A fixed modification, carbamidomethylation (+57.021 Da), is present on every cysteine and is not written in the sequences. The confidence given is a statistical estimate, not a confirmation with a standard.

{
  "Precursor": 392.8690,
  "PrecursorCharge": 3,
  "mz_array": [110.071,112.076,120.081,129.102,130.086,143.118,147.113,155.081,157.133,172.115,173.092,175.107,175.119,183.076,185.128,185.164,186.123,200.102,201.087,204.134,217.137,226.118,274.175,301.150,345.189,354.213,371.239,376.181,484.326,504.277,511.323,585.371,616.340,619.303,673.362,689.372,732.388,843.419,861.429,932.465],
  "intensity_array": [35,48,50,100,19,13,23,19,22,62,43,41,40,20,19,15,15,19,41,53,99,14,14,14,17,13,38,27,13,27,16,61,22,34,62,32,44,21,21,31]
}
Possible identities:
1. MIAEIDKGDGK, probability 99%
Chemical formula: C49H85N13O18S; Error: -0.4 ppm; Share of listed intensity explained: 40%; Bonds covered: 8 of 10; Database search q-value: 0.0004; From protein: SFRICE_005006 (LOC118263913, A0A2H1VIK9); Residues: 76-86; Species: Spodoptera frugiperda; Precursor neutral mass: 1175.585 Da; Residues whose order the peaks leave open: M1-I2, G8-D9
Peak annotations: 147.113 is y1+; 204.134 is y2+; 376.181 is y4+; 504.277 is y5+; 619.303 is y6+; 732.388 is y7+; 861.429 is y8+; 932.465 is y9+; 129.102 is y1-H2O+; 130.086 is y1-NH3+; 186.123 is y2-H2O+; 301.150 is y3-H2O+; 843.419 is y8-H2O+; 217.137 is a2+

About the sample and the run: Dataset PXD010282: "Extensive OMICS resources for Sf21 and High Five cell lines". Species listed for the study: Spodoptera frugiperda and Trichoplusia ni. Sample details: strain: Sf21; material: cells; extract: tryptic peptides, high pH reversed-phase prefractionated; method: MaxQuant Andromeda peak list, HCD FTMS. Protein cleavage by trypsin. Fragment m/z values are singly charged equivalents where a charge could be assigned, and as recorded otherwise.